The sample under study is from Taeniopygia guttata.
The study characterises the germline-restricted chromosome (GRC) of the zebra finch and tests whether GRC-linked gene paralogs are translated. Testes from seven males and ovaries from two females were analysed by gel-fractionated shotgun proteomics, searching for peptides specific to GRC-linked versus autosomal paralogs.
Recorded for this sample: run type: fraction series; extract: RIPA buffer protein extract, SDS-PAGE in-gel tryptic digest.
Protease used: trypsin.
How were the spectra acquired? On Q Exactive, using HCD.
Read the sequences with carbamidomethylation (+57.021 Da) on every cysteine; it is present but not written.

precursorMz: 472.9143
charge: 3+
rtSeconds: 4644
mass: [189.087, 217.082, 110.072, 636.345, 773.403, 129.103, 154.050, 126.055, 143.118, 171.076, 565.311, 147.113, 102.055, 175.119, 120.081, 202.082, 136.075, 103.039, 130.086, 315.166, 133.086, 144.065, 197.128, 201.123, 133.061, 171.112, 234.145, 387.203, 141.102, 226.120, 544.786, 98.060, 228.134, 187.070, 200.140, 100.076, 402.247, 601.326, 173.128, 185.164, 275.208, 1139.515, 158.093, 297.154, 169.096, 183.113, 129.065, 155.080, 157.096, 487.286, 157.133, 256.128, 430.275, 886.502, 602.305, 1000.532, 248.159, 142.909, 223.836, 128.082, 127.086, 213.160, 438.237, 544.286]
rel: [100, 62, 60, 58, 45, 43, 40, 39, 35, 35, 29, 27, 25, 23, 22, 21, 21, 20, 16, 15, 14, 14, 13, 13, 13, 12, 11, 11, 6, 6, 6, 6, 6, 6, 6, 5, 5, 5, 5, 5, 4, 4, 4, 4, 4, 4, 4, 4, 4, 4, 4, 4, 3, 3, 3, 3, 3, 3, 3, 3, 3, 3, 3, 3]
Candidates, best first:
  SELSNLHAYNLR | 99%
Modifications: none
Calculated monoisotopic mass: 1415.7157 Da
Precursor mass error: +3.8 ppm
Share of listed intensity explained: 53%
Bond coverage: 8 of 11
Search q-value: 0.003
Source protein: Hemoglobin alpha, subunit D (HBAD, A0A674HCY7)
Taxon: Taeniopygia guttata
Precursor neutral mass: 1415.721 Da
Termini: one end was not made by the enzyme
What each peak is:
* 102.055 = imm(E)
* 110.072 = imm(H)
* 136.075 = imm(Y)
* 158.093 = y1-17
* 173.128 = int LS-28
* 175.119 = y1
* 183.113 = int LS-18
* 189.087 = a2
* 200.140 = int NL-28
* 201.123 = int LS
* 202.082 = int SN
* 217.082 = b2
* 228.134 = int NL
* 297.154 = int LSN-18
* 315.166 = int LSN
* 387.203 = y6^2+
* 402.247 = y3
* 544.286 = y9^2+
* 565.311 = y4
* 636.345 = y5
* 773.403 = y6
* 1000.532 = y8